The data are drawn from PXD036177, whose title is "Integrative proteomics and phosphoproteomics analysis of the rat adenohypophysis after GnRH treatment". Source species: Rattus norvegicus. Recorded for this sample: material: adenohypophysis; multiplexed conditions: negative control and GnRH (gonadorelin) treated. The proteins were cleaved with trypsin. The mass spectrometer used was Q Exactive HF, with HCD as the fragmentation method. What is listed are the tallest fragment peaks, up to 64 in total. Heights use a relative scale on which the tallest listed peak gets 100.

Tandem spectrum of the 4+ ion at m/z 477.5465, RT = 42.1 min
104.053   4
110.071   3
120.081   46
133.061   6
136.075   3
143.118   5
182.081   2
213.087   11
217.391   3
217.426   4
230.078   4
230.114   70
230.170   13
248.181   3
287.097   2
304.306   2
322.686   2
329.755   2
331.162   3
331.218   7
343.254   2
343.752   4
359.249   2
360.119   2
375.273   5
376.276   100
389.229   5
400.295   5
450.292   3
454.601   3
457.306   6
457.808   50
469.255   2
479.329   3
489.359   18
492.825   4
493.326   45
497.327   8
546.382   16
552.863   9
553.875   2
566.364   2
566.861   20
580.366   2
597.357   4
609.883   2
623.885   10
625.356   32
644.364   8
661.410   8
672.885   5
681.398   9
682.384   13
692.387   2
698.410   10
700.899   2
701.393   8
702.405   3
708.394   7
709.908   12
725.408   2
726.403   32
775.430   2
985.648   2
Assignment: (tmt)-K(tmt)VINAFDDGLK(tmt) - 99%
Molecular formula: C79[13C]12H150N17[15N]3O23
Precursor error: +3.8 ppm
Matched intensity: 38%
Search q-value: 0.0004
Stretches of unproven order: K1-V2, N4-F6
Fragment ions: 120.081: imm. F; 230.170: whole tag; 343.752: b2^2; 359.249: y1-NH3; 376.276: y1; 400.295: b3^2; 489.359: y2; 546.382: y3; 566.364: b6^2; 623.885: b7^2; 661.410: y4; 672.885: b8-NH3^2; 681.398: b8^2; 700.899: b9-H2O^2; 701.393: b9-NH3^2; 709.908: b9^2